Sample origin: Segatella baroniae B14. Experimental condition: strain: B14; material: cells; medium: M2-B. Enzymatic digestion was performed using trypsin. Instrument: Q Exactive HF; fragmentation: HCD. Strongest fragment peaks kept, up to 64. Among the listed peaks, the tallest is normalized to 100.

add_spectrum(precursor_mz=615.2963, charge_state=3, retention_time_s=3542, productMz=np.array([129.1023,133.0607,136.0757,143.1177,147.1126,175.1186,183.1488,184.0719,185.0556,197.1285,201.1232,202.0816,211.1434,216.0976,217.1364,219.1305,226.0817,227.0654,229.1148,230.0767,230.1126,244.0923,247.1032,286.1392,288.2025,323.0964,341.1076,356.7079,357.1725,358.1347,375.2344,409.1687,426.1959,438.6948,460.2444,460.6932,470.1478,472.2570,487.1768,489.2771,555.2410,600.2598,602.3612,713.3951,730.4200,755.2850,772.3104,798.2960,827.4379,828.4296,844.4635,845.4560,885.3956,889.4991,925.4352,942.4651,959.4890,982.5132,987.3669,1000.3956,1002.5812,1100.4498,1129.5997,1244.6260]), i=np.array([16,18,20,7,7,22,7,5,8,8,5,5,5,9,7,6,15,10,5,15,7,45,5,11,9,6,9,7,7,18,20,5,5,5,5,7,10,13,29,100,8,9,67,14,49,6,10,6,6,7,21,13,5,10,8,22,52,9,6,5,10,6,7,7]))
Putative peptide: DQNEIDGLN[Deamidated]NQINSLR
Confidence in the match: likely
Other contenders: DQNEIDGLNN[Deamidated]QINSLR - long shot
Organism: Segatella baroniae | Observed mass: 1842.867 Da
Fragment annotation, assuming the first: 175.1186 (y1), 184.0719 (NS-18 internal), 201.1232 (SL internal), 202.0816 (NS internal), 216.0976 (a2), 226.0817 (b2-18), 227.0654 (b2-17), 230.0767 (N[Deamidated]N internal), 244.0923 (b2), 286.1392 (IDG internal), 288.2025 (y2), 341.1076 (b3-17), 356.7079 (y6-18^2+), 358.1347 (b3), 375.2344 (y3), 470.1478 (b4-17), 487.1768 (b4), 489.2771 (y4), 600.2598 (b5), 602.3612 (y5), 713.3951 (y6-17), 730.4200 (y6), 755.2850 (b7-17), 772.3104 (b7), 827.4379 (y7-17), 844.4635 (y7), 885.3956 (b8), 942.4651 (y8-17), 959.4890 (y8), 1129.5997 (y10), 1244.6260 (y11)